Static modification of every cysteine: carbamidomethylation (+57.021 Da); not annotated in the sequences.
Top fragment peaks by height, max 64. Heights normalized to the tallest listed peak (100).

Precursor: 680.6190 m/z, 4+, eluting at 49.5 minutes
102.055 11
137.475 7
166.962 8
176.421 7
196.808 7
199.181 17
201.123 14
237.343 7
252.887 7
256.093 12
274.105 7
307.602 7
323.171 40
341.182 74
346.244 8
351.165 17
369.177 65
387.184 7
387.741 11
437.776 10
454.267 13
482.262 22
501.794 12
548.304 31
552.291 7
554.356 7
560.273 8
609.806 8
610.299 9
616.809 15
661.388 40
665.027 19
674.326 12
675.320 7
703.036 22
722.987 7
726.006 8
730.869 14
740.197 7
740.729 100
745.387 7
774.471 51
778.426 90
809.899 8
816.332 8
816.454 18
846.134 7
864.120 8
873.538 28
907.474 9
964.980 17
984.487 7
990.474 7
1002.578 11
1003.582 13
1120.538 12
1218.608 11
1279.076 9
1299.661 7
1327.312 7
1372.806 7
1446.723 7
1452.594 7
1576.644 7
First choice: EGSIILDAIREYEEVEVLLSDKAK (secure, 99%)
Modifications: none
Chemical formula: C120H199N29O42
Monoisotopic mass: 2718.4327 Da
Source protein: ER degradation-enhancing alpha-mannosidase-like protein 3 (EDEM3, Q9BZQ6)
Position in protein: 771-794
Protein's organism: Homo sapiens
Precursor neutral mass: 2718.447 Da
Peak annotations:
mz,ion
102.055,a1
201.123,y2-17
256.093,b3-18
274.105,b3
346.244,y3
369.177,b4-18
387.184,b4
387.741,y7(2+)
482.262,b5-18
501.794,y9(2+)
548.304,y5
661.388,y6
703.036,y18(3+)
740.729,y19(3+)
745.387,b13(2+)
774.471,y7
778.426,y20(3+)
809.899,b14(2+)
873.538,y8
964.980,b17-17(2+)
1002.578,y9
1003.582,y9 iso1

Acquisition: Taxon: Homo sapiens. Recorded for this sample: clinical group: histologically normal; time: fetal; material: ovary; extract: basic reversed-phase peptide fractionation; method: basic reversed-phase fractionation, LTQ Orbitrap Velos; fraction: 21. Protease: trypsin. For these spectra the fragmentation method was HCD.